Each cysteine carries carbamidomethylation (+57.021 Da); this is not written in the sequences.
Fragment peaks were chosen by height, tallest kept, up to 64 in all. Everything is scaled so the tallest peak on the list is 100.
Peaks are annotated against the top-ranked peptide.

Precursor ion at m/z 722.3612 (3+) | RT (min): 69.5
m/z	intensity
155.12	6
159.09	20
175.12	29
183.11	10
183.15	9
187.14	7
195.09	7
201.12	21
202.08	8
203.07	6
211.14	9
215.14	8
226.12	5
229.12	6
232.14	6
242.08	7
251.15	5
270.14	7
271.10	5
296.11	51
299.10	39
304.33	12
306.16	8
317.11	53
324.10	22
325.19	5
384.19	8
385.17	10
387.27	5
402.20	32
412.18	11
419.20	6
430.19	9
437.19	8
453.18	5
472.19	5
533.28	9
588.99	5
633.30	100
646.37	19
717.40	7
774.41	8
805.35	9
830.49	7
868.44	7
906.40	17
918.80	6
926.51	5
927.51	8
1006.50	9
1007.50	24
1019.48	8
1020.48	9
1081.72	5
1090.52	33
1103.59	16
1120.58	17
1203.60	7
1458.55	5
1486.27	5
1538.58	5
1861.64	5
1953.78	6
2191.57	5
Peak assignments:
y1 +R 175.12
y2 +M 306.16
y5 +PTE 633.30
y7 +GD 805.35
y8 +T 906.40
y9 +L 1019.48
y10 +A 1090.52
y11 +L 1203.60
y16 2+ 868.44
b3 +GGS 202.08
b4 +D 317.11
b5 +I 430.19
b4-H2O 299.10
b5-H2O 412.18
a5 402.20
internal IP-CO 183.15
internal LT-CO 187.14
internal GH 195.09
internal DI-CO 201.12
internal SD 203.07
internal IP 211.14
internal LT 215.14
internal DI 229.12
internal HL 251.15
internal PLQGH 533.28
internal PLQGHL 646.37
y9 isotope 1020.48
Shortlist: {"GGSDIPLQGHLALTGDPTEMR": 0.99}
Modifications: none
Theoretical neutral mass: 2164.0583 Da
Share of listed intensity explained: 58%
Bond coverage: 11 of 20
Observed mass: 2164.062 Da
Order not shown by the fragments: G1-S3, P6-H10, G15-D16, P17-E19

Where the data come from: Protease: trypsin. Acquisition was done on Q Exactive.